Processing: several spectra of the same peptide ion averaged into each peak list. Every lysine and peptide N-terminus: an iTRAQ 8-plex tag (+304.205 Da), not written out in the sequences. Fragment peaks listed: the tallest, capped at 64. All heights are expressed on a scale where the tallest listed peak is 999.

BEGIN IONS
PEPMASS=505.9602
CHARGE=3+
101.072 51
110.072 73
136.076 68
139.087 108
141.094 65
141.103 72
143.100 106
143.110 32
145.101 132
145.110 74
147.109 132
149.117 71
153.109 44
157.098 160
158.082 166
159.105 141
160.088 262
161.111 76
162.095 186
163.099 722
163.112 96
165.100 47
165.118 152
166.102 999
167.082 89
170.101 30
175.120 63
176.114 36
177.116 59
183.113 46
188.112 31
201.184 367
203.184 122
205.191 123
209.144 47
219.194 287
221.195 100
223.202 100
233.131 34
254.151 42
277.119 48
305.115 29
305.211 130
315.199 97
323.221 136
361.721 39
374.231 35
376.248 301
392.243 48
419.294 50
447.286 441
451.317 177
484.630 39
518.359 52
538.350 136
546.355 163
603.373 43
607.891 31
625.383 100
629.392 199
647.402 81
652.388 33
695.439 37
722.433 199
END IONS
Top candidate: AAVTM[Oxidation]PSSK [almost certain]
Chemical formula: C51[13C]14H114N16[15N]2O20S
Backbone bonds with an ion: 8 of 8
From protein: Small ribosomal subunit protein uS8 (rpsH, P0A7W7)
Location: 23-31
Stretches of unproven order: none
Marked peaks: 305.21 tag ion | 361.72 y(4)^2 | 376.25 b(1) | 419.29 a(2) | 447.29 b(2) | 451.32 y(1) | 484.63 parent-CH4SO^3 | 518.36 a(3) | 538.35 y(2) | 546.36 b(3) | 625.38 y(3) | 629.39 b(4)-H2O | 647.40 b(4) | 722.43 y(4)

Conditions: Species: Escherichia coli. Fragmented by HCD.